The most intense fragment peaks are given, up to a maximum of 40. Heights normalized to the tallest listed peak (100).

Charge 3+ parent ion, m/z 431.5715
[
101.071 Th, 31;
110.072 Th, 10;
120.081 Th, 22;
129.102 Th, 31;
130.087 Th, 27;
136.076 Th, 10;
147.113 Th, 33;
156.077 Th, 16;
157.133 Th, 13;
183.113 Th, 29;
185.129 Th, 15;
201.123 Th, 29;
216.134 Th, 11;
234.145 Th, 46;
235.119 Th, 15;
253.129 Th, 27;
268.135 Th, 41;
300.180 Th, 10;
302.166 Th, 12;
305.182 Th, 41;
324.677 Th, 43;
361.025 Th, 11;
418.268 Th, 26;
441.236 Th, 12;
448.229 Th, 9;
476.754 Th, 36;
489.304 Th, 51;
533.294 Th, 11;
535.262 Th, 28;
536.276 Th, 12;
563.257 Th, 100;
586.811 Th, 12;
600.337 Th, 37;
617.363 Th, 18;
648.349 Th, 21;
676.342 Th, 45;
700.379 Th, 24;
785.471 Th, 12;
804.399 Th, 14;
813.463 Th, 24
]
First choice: DARGYLQALASK (high)
Modified residues: none
Error: +3.3 ppm
Matched intensity: 64%
Cleavages seen: 7 of 11
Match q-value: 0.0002
Stretches of unproven order: D1-Y5
Annotation: 147.113 (y1); 234.145 (y2); 305.182 (y3); 418.268 (y4); 489.304 (y5); 617.363 (y6); 563.257 (b5); 676.342 (b6); 804.399 (b7); 129.102 (y1-H2O); 130.087 (y1-NH3); 216.134 (y2-H2O); 201.123 (y4-NH3 2+); 600.337 (y6-NH3); 300.180 (y6-H2O 2+); 535.262 (a5); 648.349 (a6); 157.133 (int(AL-CO)); 185.129 (int(AL)); 448.229 (int(ARGY)); 101.071 (Imm-Q); 136.076 (Imm-Y)

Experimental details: This sample is of Mus musculus origin. Conditions of this sample: strain: C57BL/10J; extract: SDS lysate, MED FASP LysC and trypsin digest. Digested with trypsin. Fragmentation by HCD; spectra measured on Q Exactive HF.